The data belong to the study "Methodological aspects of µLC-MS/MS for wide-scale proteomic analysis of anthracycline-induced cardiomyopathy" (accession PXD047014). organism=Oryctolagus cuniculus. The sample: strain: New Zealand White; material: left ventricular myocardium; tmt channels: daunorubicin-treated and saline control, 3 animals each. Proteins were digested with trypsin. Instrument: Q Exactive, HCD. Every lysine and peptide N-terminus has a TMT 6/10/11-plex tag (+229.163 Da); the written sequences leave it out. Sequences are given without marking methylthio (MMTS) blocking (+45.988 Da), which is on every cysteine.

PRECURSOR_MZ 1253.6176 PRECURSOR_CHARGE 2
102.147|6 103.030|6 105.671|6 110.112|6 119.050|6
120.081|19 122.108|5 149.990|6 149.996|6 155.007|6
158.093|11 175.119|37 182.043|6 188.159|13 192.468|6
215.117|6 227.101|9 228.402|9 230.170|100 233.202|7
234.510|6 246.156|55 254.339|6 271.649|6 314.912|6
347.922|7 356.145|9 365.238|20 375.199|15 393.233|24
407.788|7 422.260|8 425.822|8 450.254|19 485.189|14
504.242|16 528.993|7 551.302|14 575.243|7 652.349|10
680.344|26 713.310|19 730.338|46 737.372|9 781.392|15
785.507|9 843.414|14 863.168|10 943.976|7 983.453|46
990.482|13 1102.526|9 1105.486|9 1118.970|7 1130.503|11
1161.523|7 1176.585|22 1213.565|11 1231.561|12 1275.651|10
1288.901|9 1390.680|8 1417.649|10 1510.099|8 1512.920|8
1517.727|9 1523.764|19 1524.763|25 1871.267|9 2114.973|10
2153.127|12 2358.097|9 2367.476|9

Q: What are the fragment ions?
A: 175.12 y1 +R, 246.16 y2 +A, 375.20 y3 +E, 504.24 y4 +E, 730.34 y6 +PE, 843.41 y7 +I, 990.48 y8 +F, 1176.59 y10 +SV, 1275.65 y11 +V, 1523.76 y13 +FT, 393.23 b1 +Y, 450.25 b2 +G, 551.30 b3 +T, 680.34 b4 +E, 781.39 b5 +T, 983.45 b7 +SN(deam), 1130.50 b8 +F, 1231.56 b9 +T, 1417.65 b11 +VS, 158.09 y1-NH3, 713.31 y6-NH3, 1213.57 b9-H2O, 2114.97 b17-NH3, 365.24 a1, 422.26 a2, 652.35 a4, 1102.53 a8, 227.10 int(PE), 356.15 int(PEE), 485.19 int(PEEE), 120.08 imm. F, 230.17 intact tag, 1524.76 y13 M+1

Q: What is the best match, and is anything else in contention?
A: YGTETSN(deam)FTVSVFIPEEEAR
Confidence: 99%
Alternatives: n/a

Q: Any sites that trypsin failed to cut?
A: Count: 0.

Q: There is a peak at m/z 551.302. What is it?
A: m/z 551.302 is identified as b3, representing the first 3 residues (YGT), charge 1+.

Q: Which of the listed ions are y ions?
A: y1, y2, y3, y4, y6, y7, y8, y10, y11 and y13.